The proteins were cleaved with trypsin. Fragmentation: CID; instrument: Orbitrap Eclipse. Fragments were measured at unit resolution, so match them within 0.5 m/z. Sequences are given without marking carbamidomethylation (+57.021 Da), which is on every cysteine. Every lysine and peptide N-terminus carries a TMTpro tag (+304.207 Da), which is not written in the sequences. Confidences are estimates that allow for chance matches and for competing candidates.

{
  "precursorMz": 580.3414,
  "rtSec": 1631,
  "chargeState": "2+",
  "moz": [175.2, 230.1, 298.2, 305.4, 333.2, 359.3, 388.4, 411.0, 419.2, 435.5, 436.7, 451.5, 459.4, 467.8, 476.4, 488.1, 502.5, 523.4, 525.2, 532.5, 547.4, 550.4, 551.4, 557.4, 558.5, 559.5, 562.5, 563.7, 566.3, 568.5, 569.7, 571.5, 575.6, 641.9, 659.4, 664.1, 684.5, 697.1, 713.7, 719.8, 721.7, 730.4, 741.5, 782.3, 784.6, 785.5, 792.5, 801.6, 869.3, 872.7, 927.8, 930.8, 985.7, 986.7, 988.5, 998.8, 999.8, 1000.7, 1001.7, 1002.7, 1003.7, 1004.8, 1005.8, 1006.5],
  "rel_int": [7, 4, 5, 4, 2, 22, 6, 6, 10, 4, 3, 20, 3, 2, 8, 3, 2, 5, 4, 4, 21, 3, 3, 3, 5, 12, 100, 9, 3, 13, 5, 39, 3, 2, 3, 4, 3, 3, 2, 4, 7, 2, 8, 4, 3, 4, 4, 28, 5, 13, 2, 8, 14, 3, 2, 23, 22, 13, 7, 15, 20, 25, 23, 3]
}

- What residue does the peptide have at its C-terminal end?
  R (arginine).

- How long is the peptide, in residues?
  8 residues.

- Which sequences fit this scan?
  NGVPEALR
Match confidence: near certain, 98%

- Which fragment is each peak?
  y1 at 175.2; y3 at 359.3; b1 at 419.2; b2-NH3 at 459.4; b2 at 476.4; a3 at 547.4; b3-H2O at 557.4; b3-NH3 at 558.5; y5-NH3 at 568.5; y5-NH3 13C at 569.7; p-H2O++ at 571.5; b3 at 575.6; y6 at 684.5; y7 at 741.5; b5-NH3 at 784.6; b5 at 801.6; b6 at 872.7; b7 at 985.7; b7 13C at 986.7

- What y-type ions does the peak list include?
  y1, y3, y6 and y7.